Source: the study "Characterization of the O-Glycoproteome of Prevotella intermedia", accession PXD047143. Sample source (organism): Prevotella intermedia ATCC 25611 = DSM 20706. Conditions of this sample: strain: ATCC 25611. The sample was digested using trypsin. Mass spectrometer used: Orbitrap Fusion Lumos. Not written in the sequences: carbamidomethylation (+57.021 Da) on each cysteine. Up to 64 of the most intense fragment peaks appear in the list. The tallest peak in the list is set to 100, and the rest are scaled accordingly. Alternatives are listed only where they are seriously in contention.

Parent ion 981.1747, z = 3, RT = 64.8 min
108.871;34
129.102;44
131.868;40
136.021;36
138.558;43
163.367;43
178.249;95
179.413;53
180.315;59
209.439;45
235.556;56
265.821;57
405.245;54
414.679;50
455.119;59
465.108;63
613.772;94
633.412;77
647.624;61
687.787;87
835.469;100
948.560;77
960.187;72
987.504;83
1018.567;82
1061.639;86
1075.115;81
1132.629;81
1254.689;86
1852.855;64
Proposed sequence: GM[Oxidation]ETDKDIWIRDGLYALISDVLFVR (fairly confident, 90%)
Modifications: oxidation on M2 | Mass error: -1.1 ppm | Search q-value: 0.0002 | Measured neutral mass: 2940.502 Da | Residues the ladder does not order: G1-K6, W9-A16, S19-D20, V21-R25
Annotated peaks:
y5 633.412
y7 835.469
y8 948.560
y17²⁺ 1018.567
y9 1061.639
y18²⁺ 1075.115
y19²⁺ 1132.629